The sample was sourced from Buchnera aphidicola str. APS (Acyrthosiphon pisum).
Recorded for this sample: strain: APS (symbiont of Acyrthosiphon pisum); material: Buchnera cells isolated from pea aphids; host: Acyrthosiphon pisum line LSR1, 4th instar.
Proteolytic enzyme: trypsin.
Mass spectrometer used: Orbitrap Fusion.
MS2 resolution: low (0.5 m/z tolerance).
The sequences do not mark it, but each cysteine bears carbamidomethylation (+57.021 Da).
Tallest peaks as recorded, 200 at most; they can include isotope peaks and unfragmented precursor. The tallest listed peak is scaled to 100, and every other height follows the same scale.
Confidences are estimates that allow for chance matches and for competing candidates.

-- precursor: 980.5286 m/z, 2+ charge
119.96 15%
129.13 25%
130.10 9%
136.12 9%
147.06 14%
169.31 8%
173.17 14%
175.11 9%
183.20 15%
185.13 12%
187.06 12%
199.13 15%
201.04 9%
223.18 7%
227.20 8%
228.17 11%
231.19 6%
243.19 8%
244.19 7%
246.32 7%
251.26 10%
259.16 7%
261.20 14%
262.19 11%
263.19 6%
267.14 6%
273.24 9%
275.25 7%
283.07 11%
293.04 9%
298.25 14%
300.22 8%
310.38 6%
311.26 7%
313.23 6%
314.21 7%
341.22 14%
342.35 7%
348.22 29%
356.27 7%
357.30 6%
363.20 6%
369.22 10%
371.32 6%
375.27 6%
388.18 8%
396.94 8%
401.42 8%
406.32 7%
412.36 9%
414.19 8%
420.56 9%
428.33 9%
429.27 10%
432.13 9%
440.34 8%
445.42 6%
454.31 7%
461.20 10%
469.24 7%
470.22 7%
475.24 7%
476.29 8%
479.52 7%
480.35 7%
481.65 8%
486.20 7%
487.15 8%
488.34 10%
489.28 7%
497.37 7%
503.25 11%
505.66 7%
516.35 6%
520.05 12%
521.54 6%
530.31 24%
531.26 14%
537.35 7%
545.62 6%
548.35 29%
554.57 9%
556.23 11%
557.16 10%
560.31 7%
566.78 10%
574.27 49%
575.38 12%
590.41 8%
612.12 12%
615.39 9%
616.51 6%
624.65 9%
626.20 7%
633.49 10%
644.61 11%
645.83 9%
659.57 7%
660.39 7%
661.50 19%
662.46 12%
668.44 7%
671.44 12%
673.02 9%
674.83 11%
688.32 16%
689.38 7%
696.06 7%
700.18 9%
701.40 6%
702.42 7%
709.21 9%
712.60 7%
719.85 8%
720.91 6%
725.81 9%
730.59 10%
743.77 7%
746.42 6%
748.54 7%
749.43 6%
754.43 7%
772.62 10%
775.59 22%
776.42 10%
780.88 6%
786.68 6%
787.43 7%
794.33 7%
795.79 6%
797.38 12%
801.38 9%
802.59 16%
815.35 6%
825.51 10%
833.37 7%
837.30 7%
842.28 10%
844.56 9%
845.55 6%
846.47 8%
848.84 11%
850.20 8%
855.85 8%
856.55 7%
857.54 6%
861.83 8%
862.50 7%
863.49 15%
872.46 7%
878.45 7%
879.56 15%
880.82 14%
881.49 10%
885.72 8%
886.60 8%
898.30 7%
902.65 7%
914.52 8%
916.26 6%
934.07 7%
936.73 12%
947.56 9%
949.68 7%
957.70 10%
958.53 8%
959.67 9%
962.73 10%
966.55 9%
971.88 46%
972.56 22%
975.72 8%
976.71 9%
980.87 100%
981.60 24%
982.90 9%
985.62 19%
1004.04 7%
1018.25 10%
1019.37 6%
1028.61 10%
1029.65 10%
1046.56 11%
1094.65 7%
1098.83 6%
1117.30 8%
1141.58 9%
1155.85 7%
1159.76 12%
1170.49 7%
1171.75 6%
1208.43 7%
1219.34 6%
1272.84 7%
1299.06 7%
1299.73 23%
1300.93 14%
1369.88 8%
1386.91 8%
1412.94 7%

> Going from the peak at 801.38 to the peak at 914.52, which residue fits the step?
Subtraction gives 113.14, which matches the residue mass of leucine or isoleucine (L/I) (113.08).

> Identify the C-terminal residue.
K (lysine).

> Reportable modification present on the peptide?
Modifications to report: none.

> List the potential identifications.
- EAPIHISNIAILNPESNK (confident)

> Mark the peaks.
* 574.27 = y5
* 971.88 = parent-18(2+)
* 348.22 = y3
* 548.35 = b5
* 129.13 = y1-18
* 530.31 = b5-18
* 1299.73 = y12
* 775.59 = y14(2+)
* 985.62 = y9
* 661.50 = b6
* 688.32 = y6
* 183.20 = b2-18
* 261.20 = y2
* 298.25 = b3
* 147.06 = y1
* 173.17 = a2
* 575.38 = y5+i
* 1159.76 = b11
* 1046.56 = b10
* 1028.61 = b10-18
* 201.04 = b2
* 801.38 = y7
* 1386.91 = b13
* 914.52 = y8
* 243.19 = y2-18
* 862.50 = b8
* 748.54 = b7
* 1272.84 = b12
* 689.38 = y6+i